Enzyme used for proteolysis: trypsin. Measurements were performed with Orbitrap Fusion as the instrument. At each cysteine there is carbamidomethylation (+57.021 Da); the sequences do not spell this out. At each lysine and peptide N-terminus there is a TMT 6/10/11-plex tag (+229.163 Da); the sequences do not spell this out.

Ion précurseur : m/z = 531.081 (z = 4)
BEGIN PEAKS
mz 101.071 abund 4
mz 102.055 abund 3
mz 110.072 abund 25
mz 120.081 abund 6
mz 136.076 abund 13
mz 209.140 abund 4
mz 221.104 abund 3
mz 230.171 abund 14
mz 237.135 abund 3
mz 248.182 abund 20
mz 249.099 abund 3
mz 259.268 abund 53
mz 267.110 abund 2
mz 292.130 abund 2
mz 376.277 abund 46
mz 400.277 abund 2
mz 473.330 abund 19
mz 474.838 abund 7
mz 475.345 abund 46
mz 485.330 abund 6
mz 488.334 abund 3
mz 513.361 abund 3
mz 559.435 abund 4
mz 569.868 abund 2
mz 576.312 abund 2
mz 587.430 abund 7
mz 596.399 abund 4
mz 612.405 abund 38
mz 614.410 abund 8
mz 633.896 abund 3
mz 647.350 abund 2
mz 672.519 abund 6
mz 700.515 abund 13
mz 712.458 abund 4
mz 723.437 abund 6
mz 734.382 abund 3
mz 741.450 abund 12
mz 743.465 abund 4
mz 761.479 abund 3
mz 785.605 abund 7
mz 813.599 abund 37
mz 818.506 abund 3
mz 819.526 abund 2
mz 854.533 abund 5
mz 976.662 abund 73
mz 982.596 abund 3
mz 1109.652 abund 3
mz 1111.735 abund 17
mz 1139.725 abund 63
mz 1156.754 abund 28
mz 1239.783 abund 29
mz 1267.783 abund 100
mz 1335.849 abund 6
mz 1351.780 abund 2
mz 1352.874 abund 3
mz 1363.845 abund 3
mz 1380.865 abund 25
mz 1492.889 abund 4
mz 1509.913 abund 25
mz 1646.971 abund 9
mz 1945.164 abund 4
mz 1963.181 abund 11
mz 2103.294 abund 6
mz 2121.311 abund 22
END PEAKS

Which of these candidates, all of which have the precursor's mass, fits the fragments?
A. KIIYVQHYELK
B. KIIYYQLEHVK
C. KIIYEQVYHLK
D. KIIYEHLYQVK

B.

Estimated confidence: 0.99
Explained peaks: immonium Q = 101.07 | immonium E = 102.06 | immonium H = 110.07 | immonium Y = 136.08 | internal-HV-28 = 209.14 | tag ion = 230.17 | internal-HV = 237.14 | internal-EH-18 = 249.10 | internal-EH = 267.11 | internal-YQ = 292.13 | y1 = 376.28 | y2 = 475.35 | a1 = 559.44 | b1 = 587.43 | y3 = 612.41 | a2 = 672.52 | b2 = 700.52 | y4-18 = 723.44 | y4 = 741.45 | a3 = 785.61 | b3 = 813.60 | y5 = 854.53 | b4 = 976.66 | y6 = 982.60 | a5 = 1111.74 | b5 = 1139.73 | a6 = 1239.78 | b6 = 1267.78 | a7 = 1352.87 | b7-17 = 1363.85 | b7 = 1380.87 | b8-17 = 1492.89 | b8 = 1509.91 | b9 = 1646.97 | precursor = 2121.31